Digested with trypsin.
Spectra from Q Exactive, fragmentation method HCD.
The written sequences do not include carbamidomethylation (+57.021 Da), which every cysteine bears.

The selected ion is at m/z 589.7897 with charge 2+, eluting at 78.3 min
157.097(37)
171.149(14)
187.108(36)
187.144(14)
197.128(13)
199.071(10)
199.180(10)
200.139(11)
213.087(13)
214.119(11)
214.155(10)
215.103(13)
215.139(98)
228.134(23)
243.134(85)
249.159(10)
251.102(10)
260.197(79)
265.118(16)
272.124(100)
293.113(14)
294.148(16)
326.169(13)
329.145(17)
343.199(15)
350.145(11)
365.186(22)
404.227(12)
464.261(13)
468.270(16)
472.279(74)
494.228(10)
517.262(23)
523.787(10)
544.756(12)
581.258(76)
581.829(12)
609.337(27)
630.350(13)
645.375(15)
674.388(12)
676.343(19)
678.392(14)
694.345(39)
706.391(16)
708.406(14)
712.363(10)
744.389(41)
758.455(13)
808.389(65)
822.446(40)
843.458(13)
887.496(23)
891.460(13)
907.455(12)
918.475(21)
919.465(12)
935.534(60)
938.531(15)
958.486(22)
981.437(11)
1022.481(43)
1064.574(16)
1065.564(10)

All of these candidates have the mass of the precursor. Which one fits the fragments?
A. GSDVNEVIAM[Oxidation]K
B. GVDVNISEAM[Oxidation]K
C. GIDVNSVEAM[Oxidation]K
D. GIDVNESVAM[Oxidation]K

Final answer: B, GVDVNISEAM[Oxidation]K.

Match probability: 0.99
Annotation:
| m/z | ion |
|---|---|
| 272.12 | b3 |
| 581.26 | y5 |
| 808.39 | y7 |
| 1022.48 | y9 |
| 744.39 | y7-CH4SO |
| 694.35 | y6 |
| 157.10 | b2 |
| 517.26 | y5-CH4SO |
| 365.19 | y3 |
| 958.49 | y9-CH4SO |
| 329.15 | internal-DVN |
| 294.15 | y2 |
| 630.35 | y6-CH4SO |
| 843.46 | y8-CH4SO |
| 907.46 | y8 |
| 494.23 | y4 |
Probably co-isolated: LELNVHPDIK, 2+, precursor 589.33. Ions: b2 243.13, y2 260.20, y4 472.28, y5 609.34, b6 706.39, y6 708.41, y7 822.45, y8 935.53, y9 1064.57